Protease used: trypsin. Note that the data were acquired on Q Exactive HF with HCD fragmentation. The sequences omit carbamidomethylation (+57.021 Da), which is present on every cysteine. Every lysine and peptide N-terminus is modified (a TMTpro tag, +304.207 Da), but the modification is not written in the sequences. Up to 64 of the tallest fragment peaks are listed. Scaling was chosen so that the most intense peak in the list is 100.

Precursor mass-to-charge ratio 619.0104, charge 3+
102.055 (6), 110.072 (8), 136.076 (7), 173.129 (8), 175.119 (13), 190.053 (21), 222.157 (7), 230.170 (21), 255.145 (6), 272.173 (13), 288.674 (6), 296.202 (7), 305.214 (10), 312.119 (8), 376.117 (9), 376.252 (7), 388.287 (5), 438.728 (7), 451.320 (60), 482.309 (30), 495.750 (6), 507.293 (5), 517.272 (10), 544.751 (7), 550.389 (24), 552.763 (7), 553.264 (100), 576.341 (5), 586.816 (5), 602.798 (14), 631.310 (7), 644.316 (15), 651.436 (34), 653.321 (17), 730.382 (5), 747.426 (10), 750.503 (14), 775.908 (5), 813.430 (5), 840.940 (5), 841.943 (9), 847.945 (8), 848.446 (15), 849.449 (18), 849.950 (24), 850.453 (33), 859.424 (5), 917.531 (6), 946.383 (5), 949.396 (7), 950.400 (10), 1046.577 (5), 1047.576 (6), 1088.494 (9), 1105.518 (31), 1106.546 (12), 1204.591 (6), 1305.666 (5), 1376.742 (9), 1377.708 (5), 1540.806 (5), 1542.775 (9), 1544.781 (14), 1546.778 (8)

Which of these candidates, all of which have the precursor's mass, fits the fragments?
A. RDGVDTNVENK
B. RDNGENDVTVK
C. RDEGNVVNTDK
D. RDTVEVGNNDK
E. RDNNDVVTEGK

Best fit: B
The counts of b and y ions that match are 3 for A, 13 for B, 4 for C, 3 for D and 3 for E.

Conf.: very high
Annotated peaks:
- y1 +K, 451.32
- y2 +V, 550.39
- y3 +T, 651.44
- y4 +V, 750.50
- b2 +RD, 576.34
- b2(2+), 288.67
- b5(2+) +NGE, 438.73
- b6(2+) +N, 495.75
- b7 +D, 1105.52
- b7(2+), 553.26
- b8 +V, 1204.59
- b8(2+), 602.80
- b9(2+) +T, 653.32
- b4-17, 730.38
- b5-17, 859.42
- b7-17, 1088.49
- b7-17(2+), 544.75
- b9-18(2+), 644.32
- immonium E, 102.06
- tag ion, 305.21